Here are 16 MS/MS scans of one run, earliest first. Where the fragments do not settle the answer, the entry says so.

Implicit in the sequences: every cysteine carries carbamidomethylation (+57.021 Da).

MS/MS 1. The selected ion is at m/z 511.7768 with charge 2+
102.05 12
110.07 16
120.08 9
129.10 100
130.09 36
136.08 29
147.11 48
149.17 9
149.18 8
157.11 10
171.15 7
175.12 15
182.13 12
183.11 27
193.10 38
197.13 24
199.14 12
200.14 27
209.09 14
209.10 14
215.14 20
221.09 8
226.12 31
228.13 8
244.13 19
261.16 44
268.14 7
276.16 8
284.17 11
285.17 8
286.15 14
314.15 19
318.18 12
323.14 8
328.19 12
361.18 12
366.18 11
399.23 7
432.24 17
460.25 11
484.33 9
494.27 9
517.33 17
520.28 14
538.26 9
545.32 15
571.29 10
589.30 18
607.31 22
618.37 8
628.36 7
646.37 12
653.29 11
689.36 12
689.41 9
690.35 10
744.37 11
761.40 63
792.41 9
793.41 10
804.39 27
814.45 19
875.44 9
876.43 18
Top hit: RQFLTDNK isolated at M+1
Probability: 99%
Other contenders: n/a
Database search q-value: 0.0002 | Protein: Polysaccharide chain length determinant N-terminal domain-containing protein (HMPREF0397_1961, D5RFH6) | Protein positions: 127-134
Peak assignments: 129.10 [y1-H2O], 761.40 [b6], 147.11 [y1], 261.16 [y2], 130.09 [y1-NH3], 244.13 [y2-NH3], 432.24 [b3], 517.33 [a4], 545.32 [b4], 646.37 [b5], 744.37 [b6-NH3], 875.44 [b7], 120.08 [imm. F], 618.37 [a5], 285.17 [b2], 628.36 [b5-H2O], 268.14 [b2-NH3]

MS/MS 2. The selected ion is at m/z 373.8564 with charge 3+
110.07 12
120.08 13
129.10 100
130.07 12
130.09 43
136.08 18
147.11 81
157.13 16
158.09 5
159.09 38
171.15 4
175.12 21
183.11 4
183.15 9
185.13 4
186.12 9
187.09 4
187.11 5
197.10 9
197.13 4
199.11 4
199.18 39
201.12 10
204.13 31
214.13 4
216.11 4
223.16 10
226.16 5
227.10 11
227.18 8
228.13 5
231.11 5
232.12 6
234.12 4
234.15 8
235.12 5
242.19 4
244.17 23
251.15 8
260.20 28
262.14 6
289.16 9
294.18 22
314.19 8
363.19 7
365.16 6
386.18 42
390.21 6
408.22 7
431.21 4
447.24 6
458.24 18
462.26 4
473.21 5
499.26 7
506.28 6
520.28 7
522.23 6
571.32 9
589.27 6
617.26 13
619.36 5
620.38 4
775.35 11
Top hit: IGRGN(deam)SSGWGK
Probability: 95%
Other contenders: n/a
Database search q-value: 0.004 | Protein: Large ribosomal subunit protein uL15 (rplO, Q8RIH5) | Protein positions: 18-28
Peak assignments: 129.10 [y1-H2O], 147.11 [y1], 130.09 [y1-NH3], 386.18 [internal GRGN(deam)], 159.09 [imm. W], 204.13 [y2], 186.12 [y2-H2O], 499.26 [b5], 390.21 [y3], 447.24 [y4], 187.11 [y2-NH3]

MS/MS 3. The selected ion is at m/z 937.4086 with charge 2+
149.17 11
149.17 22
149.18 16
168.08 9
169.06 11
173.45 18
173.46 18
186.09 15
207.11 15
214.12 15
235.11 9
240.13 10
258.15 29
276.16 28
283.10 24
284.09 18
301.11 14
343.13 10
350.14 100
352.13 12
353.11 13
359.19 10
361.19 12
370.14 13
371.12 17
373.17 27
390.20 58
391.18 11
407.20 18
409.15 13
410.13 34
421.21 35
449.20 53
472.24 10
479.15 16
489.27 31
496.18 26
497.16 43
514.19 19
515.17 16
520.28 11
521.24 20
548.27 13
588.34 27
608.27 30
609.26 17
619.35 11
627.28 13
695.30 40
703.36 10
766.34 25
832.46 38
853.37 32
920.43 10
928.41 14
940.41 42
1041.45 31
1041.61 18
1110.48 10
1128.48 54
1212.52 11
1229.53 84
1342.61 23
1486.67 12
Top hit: QGN(deam)SGSITSTSSASSNMEK
Probability: 98%
Other contenders: n/a
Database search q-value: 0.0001 | Protein: Complement resistance protein TraT (HMPREF0397_0203, D5RAG8) | Protein positions: 186-204
Peak assignments: 1229.53 [y12], 1128.48 [y11], 940.41 [y9], 695.30 [y6], 853.37 [y8], 1041.45 [y10], 608.27 [y5], 258.15 [y2-H2O], 276.16 [y2], 766.34 [y7], 283.10 [b3-H2O], 1342.61 [y13], 521.24 [y4], 514.19 [b6-H2O], 407.20 [y3], 284.09 [b3-NH3], 371.12 [b4-NH3], 515.17 [b6-NH3], 186.09 [b2], 301.11 [b3], 928.41 [parent-H2O^2], 370.14 [b4-H2O], 627.28 [b7-H2O], 1486.67 [y15], 169.06 [b2-NH3], 359.19 [internal GSIT], 1110.48 [y11-H2O], 168.08 [b2-H2O]

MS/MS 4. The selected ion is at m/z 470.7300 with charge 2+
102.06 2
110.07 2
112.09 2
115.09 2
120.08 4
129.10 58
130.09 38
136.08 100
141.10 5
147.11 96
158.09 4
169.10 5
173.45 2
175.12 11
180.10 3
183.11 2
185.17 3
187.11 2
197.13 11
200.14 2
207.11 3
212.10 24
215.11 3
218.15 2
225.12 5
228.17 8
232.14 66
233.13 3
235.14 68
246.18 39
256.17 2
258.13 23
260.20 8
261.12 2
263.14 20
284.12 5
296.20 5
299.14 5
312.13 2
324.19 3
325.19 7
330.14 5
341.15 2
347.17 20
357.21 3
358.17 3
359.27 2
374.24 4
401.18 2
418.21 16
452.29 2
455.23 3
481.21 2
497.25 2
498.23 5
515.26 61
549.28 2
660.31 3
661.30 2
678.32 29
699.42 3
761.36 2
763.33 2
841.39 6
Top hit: VYYPAN(deam)GR
Probability: 99%
Other contenders: n/a
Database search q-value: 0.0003 | Protein: TonB-dependent receptor plug domain protein (HMPREF0397_0113, D5RA78) | Protein positions: 640-647
Peak assignments: 136.08 [imm. Y], 235.14 [a2], 232.14 [y2], 515.26 [y5], 678.32 [y6], 258.13 [y5^2], 347.17 [y3], 263.14 [b2], 418.21 [y4], 175.12 [y1], 841.39 [y7], 498.23 [y5-NH3], 330.14 [y3-NH3], 169.10 [internal PA], 284.12 [internal PAN(deam)], 141.10 [internal PA-CO], 158.09 [y1-NH3], 215.11 [y2-NH3], 233.13 [internal YP-CO], 661.30 [y6-NH3], 261.12 [internal YP], 112.09 [imm. R-NH3], 401.18 [y4-NH3], 341.15 [internal PAN(deam)G]

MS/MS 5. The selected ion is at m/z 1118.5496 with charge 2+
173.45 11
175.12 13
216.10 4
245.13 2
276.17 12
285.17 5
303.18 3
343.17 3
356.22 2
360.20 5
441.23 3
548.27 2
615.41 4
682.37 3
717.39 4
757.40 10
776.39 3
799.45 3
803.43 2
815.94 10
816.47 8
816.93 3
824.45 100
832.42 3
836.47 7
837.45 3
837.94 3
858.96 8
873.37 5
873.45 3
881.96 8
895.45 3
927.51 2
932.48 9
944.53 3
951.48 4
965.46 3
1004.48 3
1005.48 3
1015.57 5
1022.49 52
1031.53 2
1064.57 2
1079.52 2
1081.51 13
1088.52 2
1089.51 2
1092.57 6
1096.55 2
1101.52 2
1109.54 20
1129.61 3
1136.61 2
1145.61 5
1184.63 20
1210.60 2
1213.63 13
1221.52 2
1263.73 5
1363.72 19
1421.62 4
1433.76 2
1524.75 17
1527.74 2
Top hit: ENETN(deam)AGRPHNAQPFLVGGAR
Probability: 98%
Other contenders: n/a
Protein: Autotransporter beta-domain protein (HMPREF0397_1283, D5RDJ8) | Protein positions: 365-385
Peak assignments: 824.45 [y16^2], 1022.49 [b20-H2O^2], 1109.54 [parent-H2O^2], 1363.72 [y13], 175.12 [y1], 815.94 [y16-NH3^2], 932.48 [y18^2], 881.96 [y17^2], 816.47 [y8], 285.17 [y3-H2O], 873.37 [b8], 360.20 [y4], 1015.57 [y10], 216.10 [a2], 873.45 [y17-NH3^2], 799.45 [y8-NH3], 303.18 [y3], 343.17 [y4-NH3], 944.53 [y9], 1129.61 [y11], 682.37 [y13^2], 245.13 [internal PF], 1221.52 [b11], 927.51 [y9-NH3]

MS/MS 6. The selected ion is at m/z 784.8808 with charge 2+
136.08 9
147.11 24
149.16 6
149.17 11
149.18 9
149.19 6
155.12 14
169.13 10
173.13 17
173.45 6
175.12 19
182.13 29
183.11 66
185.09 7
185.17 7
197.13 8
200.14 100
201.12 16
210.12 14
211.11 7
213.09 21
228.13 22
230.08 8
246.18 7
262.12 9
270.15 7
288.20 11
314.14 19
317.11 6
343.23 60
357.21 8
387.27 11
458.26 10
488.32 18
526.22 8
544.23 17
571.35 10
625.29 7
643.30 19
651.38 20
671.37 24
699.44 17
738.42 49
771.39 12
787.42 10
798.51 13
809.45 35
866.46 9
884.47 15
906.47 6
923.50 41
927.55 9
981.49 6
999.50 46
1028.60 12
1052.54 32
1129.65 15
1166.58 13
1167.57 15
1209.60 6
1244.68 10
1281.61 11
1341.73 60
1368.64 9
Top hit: LSSN(deam)NENASYTVLR
Probability: 70%
Other contenders: LSSNN(deam)ENASYTVLR (confidence 30%)
Too few site-determining ions to place the modification firmly.
Protein: FAD dependent oxidoreductase (fixC, D5REM2) | Protein positions: 95-108
Peak assignments for the leading candidate: 183.11 [b2-H2O], 738.42 [y6], 923.50 [y8], 809.45 [y7], 1052.54 [y9], 651.38 [y5], 175.12 [y1], 488.32 [y4], 173.13 [a2], 201.12 [b2], 1166.58 [y10], 288.20 [y2], 1281.61 [y11], 387.27 [y3], 1368.64 [y12], 136.08 [imm. Y], 270.15 [b3-H2O], 906.47 [y8-NH3], 317.11 [internal SN(deam)N]

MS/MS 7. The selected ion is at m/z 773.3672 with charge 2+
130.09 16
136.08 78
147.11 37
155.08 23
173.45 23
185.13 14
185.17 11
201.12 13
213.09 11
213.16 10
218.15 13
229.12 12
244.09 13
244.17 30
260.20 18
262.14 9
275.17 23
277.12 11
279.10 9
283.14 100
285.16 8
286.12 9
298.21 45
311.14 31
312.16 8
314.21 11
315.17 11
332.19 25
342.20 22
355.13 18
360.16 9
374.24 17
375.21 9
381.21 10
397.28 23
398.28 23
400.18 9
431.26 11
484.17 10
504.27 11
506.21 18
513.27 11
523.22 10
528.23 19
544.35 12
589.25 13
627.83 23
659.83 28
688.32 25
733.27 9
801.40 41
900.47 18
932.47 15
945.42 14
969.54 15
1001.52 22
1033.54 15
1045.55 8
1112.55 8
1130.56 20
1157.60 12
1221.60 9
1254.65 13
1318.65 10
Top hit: QENELNNSIDEIK
Probability: 75%
Other contenders: n/a
Peak assignments: 801.40 [y7-NH3], 147.11 [y1], 260.20 [y2], 355.13 [b3-NH3], 130.09 [y1-NH3], 932.47 [y8], 504.27 [y4], 484.17 [b4-NH3], 1045.55 [y9]

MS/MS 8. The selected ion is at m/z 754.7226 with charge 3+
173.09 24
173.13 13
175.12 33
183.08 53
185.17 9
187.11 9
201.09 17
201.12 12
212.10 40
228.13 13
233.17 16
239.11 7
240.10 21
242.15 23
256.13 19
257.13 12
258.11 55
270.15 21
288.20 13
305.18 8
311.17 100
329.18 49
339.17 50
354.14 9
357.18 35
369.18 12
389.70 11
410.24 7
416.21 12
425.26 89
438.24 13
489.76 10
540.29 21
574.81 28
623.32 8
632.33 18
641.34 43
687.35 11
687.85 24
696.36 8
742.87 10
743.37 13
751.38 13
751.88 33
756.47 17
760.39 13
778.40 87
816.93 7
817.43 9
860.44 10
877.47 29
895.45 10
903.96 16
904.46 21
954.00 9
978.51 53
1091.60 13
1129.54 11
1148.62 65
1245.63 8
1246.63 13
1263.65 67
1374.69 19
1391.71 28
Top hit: EAGVVSSLQQN(deam)GITVHTDHIR
Probability: 99%
Other contenders: n/a
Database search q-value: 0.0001 | Protein: LUD domain-containing protein (HMPREF0397_1652, D5REL7) | Protein positions: 57-77
Peak assignments: 425.26 [y3], 778.40 [y6], 1263.65 [y11], 1148.62 [y10], 258.11 [b3], 978.51 [y8], 183.08 [b2-H2O], 339.17 [b4-H2O], 329.18 [a4], 641.34 [y5], 357.18 [b4], 175.12 [y1], 751.88 [y13-NH3^2], 877.47 [y7], 1391.71 [y12], 574.81 [y10^2], 687.85 [y12-NH3^2], 173.09 [a2], 242.15 [internal LQ], 540.29 [y4], 240.10 [b3-H2O], 904.46 [y16^2 iso1], 1374.69 [y12-NH3], 632.33 [y11^2], 201.09 [b2], 903.96 [y16^2], 1246.63 [y11-NH3], 1091.60 [y9], 173.13 [internal SL-CO], 760.39 [y13^2], 438.24 [b5-H2O], 751.38 [y13-H2O^2], 228.13 [internal AGV], 288.20 [y2], 257.13 [internal QQ], 416.21 [internal SSLQ], 201.12 [internal SL], 687.35 [y12-H2O^2], 389.70 [y6^2], 489.76 [y8^2], 895.45 [y16-NH3^2], 860.44 [y15^2], 354.14 [internal HTD], 817.43 [y14^2 iso1], 187.11 [internal VS], 696.36 [y12^2], 623.32 [y5-H2O], 1245.63 [y11-H2O], 816.93 [y14^2], 239.11 [internal HT]

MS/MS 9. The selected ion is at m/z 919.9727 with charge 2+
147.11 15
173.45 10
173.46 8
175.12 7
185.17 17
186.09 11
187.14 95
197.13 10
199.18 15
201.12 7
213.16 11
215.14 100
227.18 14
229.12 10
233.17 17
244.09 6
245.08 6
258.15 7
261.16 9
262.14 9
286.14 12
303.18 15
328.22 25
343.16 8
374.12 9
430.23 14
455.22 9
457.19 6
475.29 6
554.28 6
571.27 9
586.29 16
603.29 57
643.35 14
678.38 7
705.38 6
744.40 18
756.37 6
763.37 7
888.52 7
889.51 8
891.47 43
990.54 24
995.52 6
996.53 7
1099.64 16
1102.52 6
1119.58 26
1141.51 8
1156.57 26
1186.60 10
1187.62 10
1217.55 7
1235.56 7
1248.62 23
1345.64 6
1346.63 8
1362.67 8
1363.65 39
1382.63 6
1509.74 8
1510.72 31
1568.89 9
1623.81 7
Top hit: TIIFDEEVFTGRPADK isolated at M+1
Probability: 99%
Other contenders: n/a
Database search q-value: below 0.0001
Peak assignments: 215.14 [b2], 187.14 [a2], 891.47 [y8], 1363.65 [y12], 1510.72 [y13], 1119.58 [y10], 328.22 [b3], 990.54 [y9], 1248.62 [y11], 744.40 [y7], 233.17 [internal IF-CO], 147.11 [y1], 199.18 [internal II-CO], 430.23 [y4], 227.18 [internal II], 643.35 [y6], 229.12 [internal EV], 197.13 [b2-H2O], 261.16 [internal IF], 374.12 [internal DEE], 262.14 [y2], 1346.63 [y12-NH3], 1623.81 [y14], 201.12 [internal EV-CO], 1345.64 [y12-H2O], 475.29 [b4], 245.08 [internal DE]

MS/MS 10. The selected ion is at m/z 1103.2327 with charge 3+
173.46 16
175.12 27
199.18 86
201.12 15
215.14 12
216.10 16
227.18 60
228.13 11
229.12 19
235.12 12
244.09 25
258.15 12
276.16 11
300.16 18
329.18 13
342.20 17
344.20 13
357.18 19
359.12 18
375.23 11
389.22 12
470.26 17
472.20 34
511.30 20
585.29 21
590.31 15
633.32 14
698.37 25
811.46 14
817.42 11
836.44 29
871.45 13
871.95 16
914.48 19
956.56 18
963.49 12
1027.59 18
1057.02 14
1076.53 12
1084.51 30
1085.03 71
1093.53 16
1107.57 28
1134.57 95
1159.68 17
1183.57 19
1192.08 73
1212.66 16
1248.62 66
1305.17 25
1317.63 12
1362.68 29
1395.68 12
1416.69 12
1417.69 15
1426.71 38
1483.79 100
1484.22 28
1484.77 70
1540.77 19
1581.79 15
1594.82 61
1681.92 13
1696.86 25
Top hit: LILDGADIIDVGGESTRPGHVQITSEEEISR isolated at M+1
Probability: 60%
Other contenders: LILDGADIIDVGGESTRPGHIQISSEEEISR isolated at M+1 (confidence 30%)
The evidence is split between these peptides.
Peak assignments for the leading candidate: 1134.57 [y21^2], 199.18 [a2], 1192.08 [y22^2], 1085.03 [y20^2], 1248.62 [y23^2], 227.18 [b2], 1426.71 [y27^2], 1362.68 [y25^2], 1484.22 [y28^2], 175.12 [y1], 1305.17 [y24^2], 698.37 [b7], 244.09 [internal DGA], 357.18 [internal LDGA], 229.12 [internal LD], 1183.57 [y22-NH3^2], 1540.77 [y29^2], 359.12 [internal DGAD], 300.16 [internal ADI], 342.20 [internal ILD], 1581.79 [y14], 201.12 [internal IS], 811.46 [b8], 633.32 [y5], 963.49 [y17^2], 215.14 [internal IT], 1076.53 [y20-NH3^2], 228.13 [internal VQ], 375.23 [y3]

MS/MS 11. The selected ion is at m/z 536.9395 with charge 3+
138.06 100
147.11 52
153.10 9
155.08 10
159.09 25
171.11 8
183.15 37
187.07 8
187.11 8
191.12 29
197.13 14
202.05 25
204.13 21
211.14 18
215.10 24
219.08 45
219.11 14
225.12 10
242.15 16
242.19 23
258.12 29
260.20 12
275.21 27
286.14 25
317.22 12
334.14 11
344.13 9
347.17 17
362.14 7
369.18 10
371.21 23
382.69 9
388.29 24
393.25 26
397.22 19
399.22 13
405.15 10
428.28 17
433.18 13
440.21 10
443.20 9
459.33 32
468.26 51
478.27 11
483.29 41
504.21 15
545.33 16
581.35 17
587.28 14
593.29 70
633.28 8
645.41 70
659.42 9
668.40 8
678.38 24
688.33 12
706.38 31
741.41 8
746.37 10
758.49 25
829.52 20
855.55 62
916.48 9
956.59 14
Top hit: PMDVLHAVLEANDGK
Probability: 80%
Other contenders: n/a
Peak assignments: 147.11 [y1], 204.13 [y2], 347.17 [b6^2], 746.37 [y7], 916.48 [y9], 382.69 [b7^2], 344.13 [b3], 443.20 [b4], 187.11 [y2-NH3], 633.28 [y6]

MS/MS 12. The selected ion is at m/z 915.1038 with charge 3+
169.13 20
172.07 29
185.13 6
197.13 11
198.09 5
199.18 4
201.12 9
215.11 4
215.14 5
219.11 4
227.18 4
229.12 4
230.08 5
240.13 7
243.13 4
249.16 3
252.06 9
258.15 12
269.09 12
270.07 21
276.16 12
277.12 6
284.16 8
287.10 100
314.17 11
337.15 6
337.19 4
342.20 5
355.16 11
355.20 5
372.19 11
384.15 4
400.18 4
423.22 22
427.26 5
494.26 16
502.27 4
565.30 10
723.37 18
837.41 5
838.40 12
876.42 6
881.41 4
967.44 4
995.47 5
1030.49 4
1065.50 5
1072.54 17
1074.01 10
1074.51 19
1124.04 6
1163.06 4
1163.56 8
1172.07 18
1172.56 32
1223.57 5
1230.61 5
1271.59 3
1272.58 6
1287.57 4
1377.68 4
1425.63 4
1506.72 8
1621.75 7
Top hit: GNDLPVSAFLGREDGTFEN(deam)GTAAFEK
Probability: 90%
Other contenders: n/a
Protein: Pyruvate synthase (nifJ, D5RDA3) | Protein positions: 663-688
Peak assignments: 287.10 [b3], 1172.56 [y22^2], 172.07 [b2], 423.22 [y3], 270.07 [b3-NH3], 169.13 [internal PV-CO], 1074.51 [y20^2], 723.37 [y7], 494.26 [y4], 258.15 [y2-H2O], 269.09 [b3-H2O], 276.16 [y2], 838.40 [y8], 197.13 [internal PV], 372.19 [a4], 565.30 [y5], 201.12 [internal DL-CO], 284.16 [internal PVS], 1163.56 [y22-H2O^2], 277.12 [internal FE], 1272.58 [y12], 1124.04 [y21^2], 230.08 [internal ND], 995.47 [y18^2], 1065.50 [y20-H2O^2], 355.20 [internal PVSA], 219.11 [internal AF], 400.18 [b4], 502.27 [internal PVSAF], 967.44 [y9], 229.12 [internal DL]

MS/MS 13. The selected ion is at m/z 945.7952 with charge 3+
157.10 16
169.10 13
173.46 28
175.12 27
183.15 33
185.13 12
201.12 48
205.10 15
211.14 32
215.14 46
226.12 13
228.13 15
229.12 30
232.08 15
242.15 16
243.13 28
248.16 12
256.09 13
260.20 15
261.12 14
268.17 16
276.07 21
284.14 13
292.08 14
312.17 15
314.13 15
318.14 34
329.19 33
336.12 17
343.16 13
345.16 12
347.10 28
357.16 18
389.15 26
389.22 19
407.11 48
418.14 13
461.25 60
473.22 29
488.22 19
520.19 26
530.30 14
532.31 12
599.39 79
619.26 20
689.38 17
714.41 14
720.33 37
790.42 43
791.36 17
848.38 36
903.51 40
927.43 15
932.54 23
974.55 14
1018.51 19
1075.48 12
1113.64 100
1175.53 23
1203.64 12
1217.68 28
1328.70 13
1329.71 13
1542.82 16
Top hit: TMGFCAIQGYGMTETAPIITFNVPGR isolated at M+3
Probability: 60%
Other contenders: n/a
Peak assignments: 1113.64 [y10], 790.42 [y7], 903.51 [y8], 329.19 [y3], 175.12 [y1], 689.38 [y6], 312.17 [y3-NH3], 205.10 [a2]

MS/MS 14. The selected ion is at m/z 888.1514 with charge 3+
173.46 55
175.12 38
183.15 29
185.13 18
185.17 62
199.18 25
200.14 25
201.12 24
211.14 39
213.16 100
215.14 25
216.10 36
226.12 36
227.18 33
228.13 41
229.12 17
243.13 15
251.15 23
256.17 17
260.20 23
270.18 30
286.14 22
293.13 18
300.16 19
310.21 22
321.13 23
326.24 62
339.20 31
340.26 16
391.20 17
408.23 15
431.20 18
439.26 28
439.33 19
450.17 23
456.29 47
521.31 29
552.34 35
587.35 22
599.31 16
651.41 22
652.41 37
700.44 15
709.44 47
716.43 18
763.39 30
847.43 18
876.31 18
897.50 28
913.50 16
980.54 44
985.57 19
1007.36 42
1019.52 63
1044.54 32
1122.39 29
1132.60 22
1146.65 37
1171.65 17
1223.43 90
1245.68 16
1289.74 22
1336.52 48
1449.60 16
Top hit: PLVEIVATGTGGVDPLVM(ox)GMGPVPAIR
Probability: 70%
Other contenders: PLVEIVATGTGGVDPLVMGM(ox)GPVPAIR (confidence 20%)
Too few site-determining ions to place the modification firmly.
Protein: Acetyl-CoA C-acetyltransferase (atoB, D5RE94) | Protein positions: 272-298
Peak assignments for the leading candidate: 456.29 [y4], 709.44 [y7], 980.54 [y10-CH4SO], 211.14 [b2], 175.12 [y1], 652.41 [y6], 216.10 [internal GTG], 552.34 [b5], 1044.54 [y10], 183.15 [a2], 439.26 [b4], 897.50 [y9], 651.41 [b6], 310.21 [b3], 1289.74 [y13-CH4SO]

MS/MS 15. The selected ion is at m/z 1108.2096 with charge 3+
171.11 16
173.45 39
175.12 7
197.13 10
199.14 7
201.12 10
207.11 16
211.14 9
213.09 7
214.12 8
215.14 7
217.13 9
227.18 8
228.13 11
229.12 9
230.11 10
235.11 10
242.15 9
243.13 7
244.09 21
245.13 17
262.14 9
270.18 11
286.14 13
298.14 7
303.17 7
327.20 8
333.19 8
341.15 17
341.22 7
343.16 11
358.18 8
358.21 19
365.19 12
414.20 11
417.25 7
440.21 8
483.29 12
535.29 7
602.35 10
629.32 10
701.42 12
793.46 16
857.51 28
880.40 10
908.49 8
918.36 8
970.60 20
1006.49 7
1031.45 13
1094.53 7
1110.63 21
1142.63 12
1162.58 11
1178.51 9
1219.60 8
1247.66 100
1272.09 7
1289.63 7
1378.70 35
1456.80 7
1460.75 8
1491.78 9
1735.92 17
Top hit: SFTQDDSHIFM(ox)TPDQVQDEIIGVVNLIDK isolated at M+2
Probability: 85%
Other contenders: SFTQDDSHIFM(ox)TPDQVQ(deam)DEIIGVVNLIDK isolated at M+1 (confidence 5%)
Either deamidation, or the instrument picked a heavier isotope.
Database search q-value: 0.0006 | Protein: Threonine--tRNA ligase (thrS, Q8RFS6) | Protein positions: 359-387
Peak assignments for the leading candidate: 857.51 [y8], 970.60 [y9], 207.11 [a2], 1031.45 [b9], 701.42 [y6], 235.11 [b2], 602.35 [y5], 1178.51 [b10], 262.14 [y2], 918.36 [b8]

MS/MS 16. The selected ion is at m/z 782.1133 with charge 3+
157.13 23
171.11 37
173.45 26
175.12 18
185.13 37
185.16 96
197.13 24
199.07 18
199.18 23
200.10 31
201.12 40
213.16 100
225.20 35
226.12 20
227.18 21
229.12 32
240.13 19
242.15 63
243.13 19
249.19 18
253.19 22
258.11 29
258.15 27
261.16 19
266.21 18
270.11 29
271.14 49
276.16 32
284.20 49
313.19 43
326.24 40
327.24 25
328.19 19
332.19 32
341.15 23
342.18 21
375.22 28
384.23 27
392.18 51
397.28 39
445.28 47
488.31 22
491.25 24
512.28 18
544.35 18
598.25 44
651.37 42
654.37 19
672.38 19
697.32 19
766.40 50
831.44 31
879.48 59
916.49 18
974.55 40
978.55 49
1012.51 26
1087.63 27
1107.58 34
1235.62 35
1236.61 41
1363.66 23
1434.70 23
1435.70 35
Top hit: AAIQNSTSVASLLLTTEVVIANK isolated at M+1
Probability: 90%
Other contenders: n/a
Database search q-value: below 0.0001 | Protein: Chaperonin GroEL (groEL, Q8R5X7) | Protein positions: 499-521
Peak assignments: 445.28 [y4], 974.55 [y9], 332.19 [y3], 1087.63 [y10], 384.23 [b4], 1012.51 [b11-H2O], 261.16 [y2], 544.35 [y5]

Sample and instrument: The sample derives from Fusobacterium nucleatum subsp. nucleatum ATCC 23726. The sample: strain: ATCC 23726; material: cells; genome: NZ_CP028109.1. Digestion of the proteins employed trypsin. These are HCD spectra acquired on Orbitrap Fusion.